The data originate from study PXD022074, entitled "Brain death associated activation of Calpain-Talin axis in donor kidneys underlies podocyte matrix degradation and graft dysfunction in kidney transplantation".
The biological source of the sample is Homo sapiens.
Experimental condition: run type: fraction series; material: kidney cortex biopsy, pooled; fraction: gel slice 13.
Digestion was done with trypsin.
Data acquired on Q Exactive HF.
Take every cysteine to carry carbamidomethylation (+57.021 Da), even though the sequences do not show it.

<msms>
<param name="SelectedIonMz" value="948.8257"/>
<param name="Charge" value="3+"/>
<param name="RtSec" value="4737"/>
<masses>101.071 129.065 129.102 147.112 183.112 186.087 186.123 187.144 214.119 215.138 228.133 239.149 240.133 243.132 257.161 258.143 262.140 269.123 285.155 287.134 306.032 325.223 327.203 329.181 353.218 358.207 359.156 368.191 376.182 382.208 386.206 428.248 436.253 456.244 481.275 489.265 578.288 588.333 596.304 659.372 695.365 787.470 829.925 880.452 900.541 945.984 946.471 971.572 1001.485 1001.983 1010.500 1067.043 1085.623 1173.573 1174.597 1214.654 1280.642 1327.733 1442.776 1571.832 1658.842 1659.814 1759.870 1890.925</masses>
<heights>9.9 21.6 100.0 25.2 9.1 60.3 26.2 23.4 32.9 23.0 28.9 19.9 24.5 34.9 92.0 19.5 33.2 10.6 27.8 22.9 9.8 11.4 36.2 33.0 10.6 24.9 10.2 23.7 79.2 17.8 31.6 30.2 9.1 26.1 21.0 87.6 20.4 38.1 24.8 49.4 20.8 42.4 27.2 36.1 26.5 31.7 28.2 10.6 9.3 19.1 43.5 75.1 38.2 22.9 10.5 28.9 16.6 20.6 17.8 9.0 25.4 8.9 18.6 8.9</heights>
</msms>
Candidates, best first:
1. GAGVTLNVLEMTSEDLENALKAVINDK (confidence 99%)
Mods: none
Error: -1.2 ppm
Cleavages seen: 23 of 26
Measured neutral mass: 2843.455 Da
Order not fixed by the main ion series: G1-A2, L6-V8
Peak labels: 129.102 (y1-H2O); 257.161 (a4); 489.265 (y4); 376.182 (y3); 1067.043 (y19^2); 186.087 (b3); 659.372 (y6); 1010.500 (y18^2); 787.470 (y7); 1085.623 (y10); 588.333 (y5); 327.203 (int LNV); 880.452 (y16^2); 243.132 (int LE); 262.140 (y2); 329.181 (int TLN); 214.119 (int NV); 945.984 (y17^2); 386.206 (b5); 428.248 (int VTLN); 228.133 (int LN); 1214.654 (y11); 285.155 (b4); 829.925 (y15^2); 900.541 (y8); 186.123 (int NV-CO); 456.244 (int NVLE); 1658.842 (y15); 147.112 (y1); 358.207 (a5); 596.304 (b7-NH3); 240.133 (int GVT-H2O); 368.191 (b5-H2O); 187.144 (int TL-CO); 215.138 (int TL); 129.065 (b2); 481.275 (b6-H2O); 695.365 (b8-NH3); 1327.733 (y12); 258.143 (int GVT); 1001.983 (y18-NH3^2); 1759.870 (b17); 1442.776 (y13); 1280.642 (y23^2); 971.572 (y9); 359.156 (y3-NH3); 101.071 (a2); 1001.485 (y18-H2O^2); 1571.832 (y14); 1890.925 (y17)